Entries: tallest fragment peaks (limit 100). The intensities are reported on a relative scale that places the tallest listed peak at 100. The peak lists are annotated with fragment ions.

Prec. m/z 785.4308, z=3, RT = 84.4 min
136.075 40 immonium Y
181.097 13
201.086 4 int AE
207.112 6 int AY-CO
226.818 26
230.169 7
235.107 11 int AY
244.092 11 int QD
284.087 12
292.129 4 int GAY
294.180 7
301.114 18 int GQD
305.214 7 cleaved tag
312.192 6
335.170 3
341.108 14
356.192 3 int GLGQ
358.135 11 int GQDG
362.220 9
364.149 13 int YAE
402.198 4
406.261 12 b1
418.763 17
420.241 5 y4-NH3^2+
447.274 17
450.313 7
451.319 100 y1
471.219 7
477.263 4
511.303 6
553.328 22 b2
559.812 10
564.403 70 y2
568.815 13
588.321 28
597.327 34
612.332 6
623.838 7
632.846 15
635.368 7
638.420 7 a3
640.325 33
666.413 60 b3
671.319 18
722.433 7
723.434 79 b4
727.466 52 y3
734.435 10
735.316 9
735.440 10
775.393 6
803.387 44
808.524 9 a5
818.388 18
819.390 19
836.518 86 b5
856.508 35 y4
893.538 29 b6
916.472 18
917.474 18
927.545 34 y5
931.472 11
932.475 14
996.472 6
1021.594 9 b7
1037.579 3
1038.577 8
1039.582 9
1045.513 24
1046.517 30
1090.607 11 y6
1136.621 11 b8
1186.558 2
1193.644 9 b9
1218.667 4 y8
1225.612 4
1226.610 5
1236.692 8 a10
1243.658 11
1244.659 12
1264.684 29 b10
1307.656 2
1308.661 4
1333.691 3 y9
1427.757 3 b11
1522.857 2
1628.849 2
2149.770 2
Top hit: [+304.2071]-TFIGLGQDGAYAEYLK[+304.2071] - 99%
Chemical formula: C97[13C]14H170N20[15N]4O31
Calculated mass: 2353.2815 Da
Mass error: -4.6 ppm
Matched intensity: 56%
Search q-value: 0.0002
Measured neutral mass: 2353.271 Da
Order not fixed by the main ion series: none
Probably co-isolated: [+304.2071]-DGYYLEPTILFGQNNM[+15.9949]R, charge 3, m/z 784.39; its peaks: 477.263 b2 | 640.325 b3 | 735.316 y6 | 803.387 b4 | 916.472 b5 | 1045.513 b6

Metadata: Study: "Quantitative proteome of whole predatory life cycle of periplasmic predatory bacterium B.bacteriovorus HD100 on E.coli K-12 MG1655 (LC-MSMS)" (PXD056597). Taxonomy: Bdellovibrio bacteriovorus HD100. The digest was prepared with trypsin. The instrument in this experiment was Orbitrap Fusion Lumos.